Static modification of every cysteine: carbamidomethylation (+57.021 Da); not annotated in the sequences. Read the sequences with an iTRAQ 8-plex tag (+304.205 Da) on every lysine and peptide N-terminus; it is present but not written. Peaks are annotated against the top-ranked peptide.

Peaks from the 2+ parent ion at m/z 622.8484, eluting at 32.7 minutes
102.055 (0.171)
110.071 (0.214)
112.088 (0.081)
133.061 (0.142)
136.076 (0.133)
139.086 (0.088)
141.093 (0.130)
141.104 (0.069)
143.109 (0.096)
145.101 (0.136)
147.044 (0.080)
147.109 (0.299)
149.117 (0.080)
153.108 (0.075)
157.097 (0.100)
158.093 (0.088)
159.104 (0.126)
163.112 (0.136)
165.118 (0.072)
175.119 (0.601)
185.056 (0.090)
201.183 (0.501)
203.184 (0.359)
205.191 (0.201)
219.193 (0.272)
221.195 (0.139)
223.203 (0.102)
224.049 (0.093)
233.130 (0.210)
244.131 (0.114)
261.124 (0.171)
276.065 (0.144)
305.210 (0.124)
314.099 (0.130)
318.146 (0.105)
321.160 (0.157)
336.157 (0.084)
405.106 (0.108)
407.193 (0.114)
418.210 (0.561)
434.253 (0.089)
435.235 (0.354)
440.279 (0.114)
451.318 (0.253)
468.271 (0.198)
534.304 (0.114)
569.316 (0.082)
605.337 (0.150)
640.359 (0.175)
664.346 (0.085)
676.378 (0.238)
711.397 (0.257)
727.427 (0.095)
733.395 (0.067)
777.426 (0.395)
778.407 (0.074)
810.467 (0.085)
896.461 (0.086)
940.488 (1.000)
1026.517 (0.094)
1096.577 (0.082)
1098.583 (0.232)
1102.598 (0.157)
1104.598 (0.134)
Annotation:
Imm-R-NH3 112.088
Imm-Y 136.076
y1-NH3 158.093
y1 175.119
int. TAA 244.131
y2-NH3 321.160
y3-NH3 418.210
y3 435.235
a1 440.279
b1 468.271
y4 534.304
b2 569.316
y5 605.337
b3 640.359
y6 676.378
b4 711.397
y7 777.426
b5 810.467
First choice: YTAAVPYR - almost certain, 99%
Modifications: only the fixed ones
Mass error: -3.6 ppm
Bond coverage: 6 of 7
Precursor neutral mass: 1243.682 Da
Stretches of unproven order: P6-Y7

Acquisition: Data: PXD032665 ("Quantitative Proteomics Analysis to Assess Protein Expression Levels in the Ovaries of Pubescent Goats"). The sample derives from Capra hircus. Sample details: strain: Anhui white goat; material: ovary; itraq mix: prepubertal and pubertal ovaries. Digestion protease: trypsin. The instrument used was Q Exactive HF.